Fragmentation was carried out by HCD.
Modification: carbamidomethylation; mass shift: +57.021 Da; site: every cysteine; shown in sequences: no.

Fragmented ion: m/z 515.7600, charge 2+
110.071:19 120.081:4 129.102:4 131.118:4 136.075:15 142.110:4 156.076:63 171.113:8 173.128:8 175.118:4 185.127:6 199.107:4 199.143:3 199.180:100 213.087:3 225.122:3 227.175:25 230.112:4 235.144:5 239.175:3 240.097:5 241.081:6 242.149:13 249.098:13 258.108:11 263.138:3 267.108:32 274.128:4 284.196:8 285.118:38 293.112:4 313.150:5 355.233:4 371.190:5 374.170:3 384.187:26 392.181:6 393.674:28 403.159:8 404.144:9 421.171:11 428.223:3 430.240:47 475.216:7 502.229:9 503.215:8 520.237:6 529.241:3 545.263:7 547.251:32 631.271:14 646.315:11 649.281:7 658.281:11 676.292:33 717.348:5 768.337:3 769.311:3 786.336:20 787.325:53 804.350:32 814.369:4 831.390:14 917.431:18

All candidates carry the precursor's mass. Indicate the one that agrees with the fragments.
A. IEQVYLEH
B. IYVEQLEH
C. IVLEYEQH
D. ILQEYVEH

D. For the b and y ions, the match counts are 4 for A, 3 for B, 2 for C and 10 for D.

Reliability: probable
Peaks accounted for: y1 (156.076), y2 (285.118), y3 (384.187), y4 (547.251), y4++ (274.128), y5 (676.292), y6 (804.350), y7 (917.431), b2 (227.175), b3 (355.233), y2-H2O (267.108), y4-H2O (529.241), y5-H2O (658.281), y6-H2O (786.336), y6-NH3 (787.325), y6-H2O++ (393.674), a2 (199.180), int(QE-CO) (230.112), int(YV-CO) (235.144), int(QE-H2O) (240.097), int(LQ) (242.149), int(QE) (258.108), int(YV) (263.138), int(EY) (293.112), int(LQE) (371.190), int(EYV-H2O) (374.170), int(EYV) (392.181), int(QEY-H2O) (403.159), int(QEY) (421.171), int(QEYV) (520.237), immonium H (110.071), immonium Y (136.075)